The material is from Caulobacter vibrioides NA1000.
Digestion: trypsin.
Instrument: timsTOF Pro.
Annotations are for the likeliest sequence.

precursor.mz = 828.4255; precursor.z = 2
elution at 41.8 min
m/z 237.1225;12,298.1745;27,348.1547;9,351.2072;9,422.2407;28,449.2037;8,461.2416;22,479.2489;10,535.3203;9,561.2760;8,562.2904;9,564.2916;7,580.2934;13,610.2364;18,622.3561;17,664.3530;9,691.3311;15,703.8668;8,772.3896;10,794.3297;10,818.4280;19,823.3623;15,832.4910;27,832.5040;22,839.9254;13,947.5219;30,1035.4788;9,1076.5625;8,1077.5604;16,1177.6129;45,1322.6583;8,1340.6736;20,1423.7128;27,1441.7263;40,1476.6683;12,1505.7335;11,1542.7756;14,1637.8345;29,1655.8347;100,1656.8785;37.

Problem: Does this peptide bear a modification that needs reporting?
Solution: No, nothing to report.

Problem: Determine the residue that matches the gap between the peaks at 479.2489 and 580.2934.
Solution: Subtraction gives 101.0445, which matches the residue mass of threonine (T) (101.0477).

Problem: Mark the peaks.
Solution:
| m/z | ion |
|---|---|
| 351.2072 | y3 |
| 422.2407 | y4 |
| 535.3203 | y5 |
| 622.3561 | y6 |
| 832.4910 | y8 |
| 947.5219 | y9 |
| 1076.5625 | y10 |
| 1177.6129 | y11 |
| 1340.6736 | y12 |
| 1441.7263 | y13 |
| 1542.7756 | y14 |
| 479.2489 | b4 |
| 580.2934 | b5 |
| 1322.6583 | y12-18 |
| 1423.7128 | y13-18 |
| 298.1745 | b3-18 |
| 461.2416 | b4-18 |
| 562.2904 | b5-18 |
| 691.3311 | b6-18 |

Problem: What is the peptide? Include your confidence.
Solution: ITTYTEDPLSIAGFK
ID confidence: high